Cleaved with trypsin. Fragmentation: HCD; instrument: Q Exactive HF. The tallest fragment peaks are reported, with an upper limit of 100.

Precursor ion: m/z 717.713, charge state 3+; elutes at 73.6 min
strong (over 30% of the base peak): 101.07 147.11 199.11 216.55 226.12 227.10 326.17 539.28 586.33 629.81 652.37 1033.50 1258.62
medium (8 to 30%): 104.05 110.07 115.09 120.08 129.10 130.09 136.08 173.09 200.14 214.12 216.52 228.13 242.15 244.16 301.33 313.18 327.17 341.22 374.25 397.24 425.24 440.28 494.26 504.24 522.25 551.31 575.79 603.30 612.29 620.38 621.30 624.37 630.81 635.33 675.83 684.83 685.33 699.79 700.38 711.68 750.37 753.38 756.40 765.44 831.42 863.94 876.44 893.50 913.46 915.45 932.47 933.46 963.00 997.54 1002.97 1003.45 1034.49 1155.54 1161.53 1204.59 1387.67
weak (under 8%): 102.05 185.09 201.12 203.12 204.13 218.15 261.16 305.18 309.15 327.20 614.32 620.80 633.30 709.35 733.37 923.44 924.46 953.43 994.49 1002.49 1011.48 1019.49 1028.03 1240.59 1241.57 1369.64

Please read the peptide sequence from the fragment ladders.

Taking the precursor at m/z 717.713 with its charge of 3+, we get a neutral mass of 2150.117 Da.

In the y series, reading runs from the C-terminus and begins at water plus a proton (19.018):
y1 147.11: +128.09 = K
y2 218.15: +71.04 = A
y3 374.25: +156.10 = R
y5 586.33: +212.08 = a gap that could be D + P
y6 700.38: +114.05 = N
y7 831.42: +131.04 = M
y8 932.47: +101.05 = T
y9 1033.50: +101.03 = T
y11 1258.62: +225.12 = a gap that could be P + Q
Last y ion to MH+: 892.50 = unidentified residues

b ladder (N-terminus first), start = proton (1.007):
b2 227.10: +226.09 = a gap that could be E + P
b3 326.17: +99.07 = V
b4 425.24: +99.07 = V
b5 539.28: +114.04 = N
b6 652.37: +113.09 = L/I
b7 765.44: +113.07 = L/I
b8 893.50: +128.06 = Q

Together the steps give <gap 226.09>VVNLLQ<gap 225.12>TTMN<gap 212.08>RAK, with each open stretch written as its mass. Each L may be isoleucine.

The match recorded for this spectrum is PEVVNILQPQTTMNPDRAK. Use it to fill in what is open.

PE weighs 226.095, for the gap of 226.09.
PQ weighs 225.111, for the gap of 225.12.
PD weighs 212.080, for the gap of 212.08.
Peptide mass: 2150.115 Da (calculated).

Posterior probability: 0.99
Explained peaks: 101.07: immonium Q | 102.05: immonium E | 104.05: immonium M | 129.10: y(1)-H2O | 130.09: y(1)-NH3 | 147.11: y(1) | 199.11: a(2) | 200.14: y(2)-H2O | 201.12: y(2)-NH3 | 214.12: internal VN | 218.15: y(2) | 226.12: internal QP | 227.10: b(2) | 228.13: internal NI | 242.15: internal LQ | 309.15: internal PQT-H2O | 313.18: internal VVN | 326.17: b(3) | 327.17: internal PQT | 327.20: internal VNI | 341.22: internal NIL | 374.25: y(3) | 397.24: a(4) | 425.24: b(4) | 440.28: internal VNIL | 522.25: b(5)-NH3 | 539.28: b(5) | 586.33: y(5) | 620.80: y(11)-H2O++ | 621.30: y(11)-NH3++ | 624.37: a(6) | 629.81: y(11)++ | 635.33: b(6)-NH3 | 652.37: b(6) | 684.83: y(12)-H2O++ | 685.33: y(12)-NH3++ | 700.38: y(6) | 765.44: b(7) | 831.42: y(7) | 863.94: y(15)++ | 893.50: b(8) | 915.45: y(8)-NH3 | 932.47: y(8) | 963.00: y(17)++ | 994.49: b(18)-NH3++ | 1033.50: y(9) | 1240.59: y(11)-H2O | 1241.57: y(11)-NH3 | 1258.62: y(11) | 1369.64: y(12)-NH3